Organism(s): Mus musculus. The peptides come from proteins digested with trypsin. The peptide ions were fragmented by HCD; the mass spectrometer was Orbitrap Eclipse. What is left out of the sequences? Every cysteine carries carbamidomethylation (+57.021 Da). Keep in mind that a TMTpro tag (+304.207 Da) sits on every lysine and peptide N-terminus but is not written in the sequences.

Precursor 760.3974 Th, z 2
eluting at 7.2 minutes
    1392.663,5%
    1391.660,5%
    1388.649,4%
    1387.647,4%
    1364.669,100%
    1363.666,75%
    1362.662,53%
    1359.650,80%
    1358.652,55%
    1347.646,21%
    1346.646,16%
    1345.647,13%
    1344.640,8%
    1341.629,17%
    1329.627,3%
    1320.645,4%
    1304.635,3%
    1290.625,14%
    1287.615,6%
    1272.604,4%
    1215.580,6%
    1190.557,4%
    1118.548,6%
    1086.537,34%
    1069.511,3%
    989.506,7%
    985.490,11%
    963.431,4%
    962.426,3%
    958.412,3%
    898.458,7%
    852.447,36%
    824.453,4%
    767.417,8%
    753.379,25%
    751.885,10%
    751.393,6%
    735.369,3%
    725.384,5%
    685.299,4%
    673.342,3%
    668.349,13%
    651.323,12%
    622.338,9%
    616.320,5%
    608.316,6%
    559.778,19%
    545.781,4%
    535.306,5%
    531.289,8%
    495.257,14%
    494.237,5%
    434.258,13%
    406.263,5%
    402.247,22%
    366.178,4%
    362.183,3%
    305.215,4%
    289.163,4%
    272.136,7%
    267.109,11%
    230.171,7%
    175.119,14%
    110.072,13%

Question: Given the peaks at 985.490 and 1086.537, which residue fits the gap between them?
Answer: Spacing 101.047 -> threonine (T), residue mass 101.048.

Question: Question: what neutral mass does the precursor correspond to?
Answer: Taking the proton mass 1.00728 off the m/z and then multiplying by 2 gives 1518.780 Da.

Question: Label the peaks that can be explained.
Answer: 110.07 [Imm-H]; 175.12 [y1]; 272.14 [y2-NH3]; 289.16 [y2]; 305.22 [cleaved tag]; 366.18 [internal-VHE]; 402.25 [y3]; 406.26 [a1]; 434.26 [b1]; 494.24 [internal-HELN]; 495.26 [b6²⁺]; 531.29 [y4]; 535.31 [b2]; 559.78 [b7²⁺]; 616.32 [b8²⁺]; 622.34 [b3]; 651.32 [y5-NH3]; 668.35 [y5]; 673.34 [b9²⁺]; 725.38 [a4]; 735.37 [b4-H2O]; 751.39 [prec-H2O²⁺]; 751.89 [prec-NH3²⁺]; 753.38 [b4]; 767.42 [y6]; 824.45 [a5]; 852.45 [b5]; 898.46 [y7]; 985.49 [y8]; 989.51 [b6]; 1069.51 [y9-NH3]; 1086.54 [y9]; 1118.55 [b7]

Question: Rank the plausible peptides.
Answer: {"ETSMVHELNR": 0.99}

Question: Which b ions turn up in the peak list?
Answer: b1, b2, b3, b4, b5, b6, b7, b8 and b9.

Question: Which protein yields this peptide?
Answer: Protein transport protein Sec61 subunit alpha isoform 1 (Sec61a1, P61620), residues 406 to 415.

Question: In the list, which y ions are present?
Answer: y1, y2, y3, y4, y5, y6, y7, y8 and y9.

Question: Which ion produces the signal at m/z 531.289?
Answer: m/z 531.289 corresponds to y4, i.e. the last 4 residues (ELNR), charge 1+.